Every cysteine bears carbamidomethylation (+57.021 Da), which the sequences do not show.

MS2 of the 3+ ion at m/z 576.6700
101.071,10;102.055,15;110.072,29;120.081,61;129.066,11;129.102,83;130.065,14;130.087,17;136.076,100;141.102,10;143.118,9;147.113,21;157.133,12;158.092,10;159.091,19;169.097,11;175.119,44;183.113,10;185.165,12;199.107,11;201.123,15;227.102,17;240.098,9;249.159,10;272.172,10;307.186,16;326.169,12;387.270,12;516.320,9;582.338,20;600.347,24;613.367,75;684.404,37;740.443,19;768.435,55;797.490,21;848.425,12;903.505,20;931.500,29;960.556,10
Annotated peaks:
- y1, 175.119
- y3, 387.270
- y4, 516.320
- y5, 613.367
- y5^2+, 307.186
- y6, 684.404
- y7, 797.490
- y8, 960.556
- b6, 600.347
- b8, 768.435
- b9, 931.500
- y1-NH3, 158.092
- b6-H2O, 582.338
- a8, 740.443
- a9, 903.505
- int(PA-CO), 141.102
- int(PA), 169.097
- int(TP), 199.107
- int(PE), 227.102
- int(PEV), 326.169
- imm E, 102.055
- imm Y, 136.076
Possible peptides:
#1 RSVVGTPAYLAPEVLR | 90%
Chemical formula: C78H130N22O22
Precursor mass error: +8.8 ppm
Share of listed intensity explained: 61%
Backbone bonds with an ion: 8 of 15
Measured neutral mass: 1726.988 Da
Order taken from the database: R1-T6, P7-A8, V14-L15

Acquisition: The sample comes from Homo sapiens. The study profiles proteomes of primary human endothelial cells and fibroblasts activated with interleukin 1-beta, fractionated into secreted, cytoplasmic and nuclear proteins, to define cell type-specific inflammatory signatures. This dataset holds the cytoplasmic fraction of untreated (control) normal human dermal fibroblasts, with biological and technical replicates. Recorded for this sample: material: primary fibroblasts; treatment: untreated control; extract: cytoplasmic fraction; method: LC-MS/MS data-dependent, Q Exactive, label-free. Protein cleavage by trypsin. Fragmentation technique: HCD.